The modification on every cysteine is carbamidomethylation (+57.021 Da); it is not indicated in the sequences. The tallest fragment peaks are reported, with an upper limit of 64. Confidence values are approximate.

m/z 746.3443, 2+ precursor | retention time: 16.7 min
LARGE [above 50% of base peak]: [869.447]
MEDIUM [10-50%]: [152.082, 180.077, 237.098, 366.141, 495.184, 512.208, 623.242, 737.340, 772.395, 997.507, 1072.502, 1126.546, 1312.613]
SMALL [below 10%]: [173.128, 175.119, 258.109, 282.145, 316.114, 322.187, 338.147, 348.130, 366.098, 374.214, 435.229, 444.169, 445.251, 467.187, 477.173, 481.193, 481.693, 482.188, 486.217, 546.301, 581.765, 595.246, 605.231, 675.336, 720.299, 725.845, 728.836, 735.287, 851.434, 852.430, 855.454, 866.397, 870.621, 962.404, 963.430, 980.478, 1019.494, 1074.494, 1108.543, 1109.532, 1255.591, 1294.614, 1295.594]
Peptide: [+42.0106]-HGEEQPPETAAQR [high]
Modifications: acetylation on the N-terminus
Formula: C61H94N20O24
Mass error: -0.6 ppm
Intensity explained: 86%
Precursor neutral mass: 1490.674 Da
Order not shown by the fragments: A11-Q12
Labelled peaks: 869.447 -> y8, 623.242 -> b5, 180.077 -> b1, 1312.613 -> y12, 737.340 -> precursor-H2O^2, 495.184 -> b4, 152.082 -> a1, 366.141 -> b3, 997.507 -> y9, 772.395 -> y7, 1126.546 -> y10, 237.098 -> b2, 605.231 -> b5-H2O, 175.119 -> y1, 546.301 -> y5, 595.246 -> a5, 1255.591 -> y11, 980.478 -> y9-NH3, 338.147 -> a3, 258.109 -> int. EQ, 374.214 -> y3, 1295.594 -> y12-NH3, 444.169 -> int. GEEQ, 467.187 -> a4, 477.173 -> b4-H2O, 720.299 -> b6, 445.251 -> y4, 348.130 -> b3-H2O, 435.229 -> y8^2, 1108.543 -> y10-H2O, 316.114 -> int. GEE, 675.336 -> y6, 1294.614 -> y12-H2O, 1109.532 -> y10-NH3, 851.434 -> y8-H2O

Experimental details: Sampled organism(s): Homo sapiens. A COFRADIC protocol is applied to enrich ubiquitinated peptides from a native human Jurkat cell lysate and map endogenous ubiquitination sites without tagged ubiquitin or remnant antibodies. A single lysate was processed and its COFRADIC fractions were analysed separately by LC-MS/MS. Recorded for this sample: run type: fraction series; strain: Jurkat; material: cell lysate; extract: ubiquitinated peptides (COFRADIC enrichment); method: Q Exactive. Frag. method: HCD.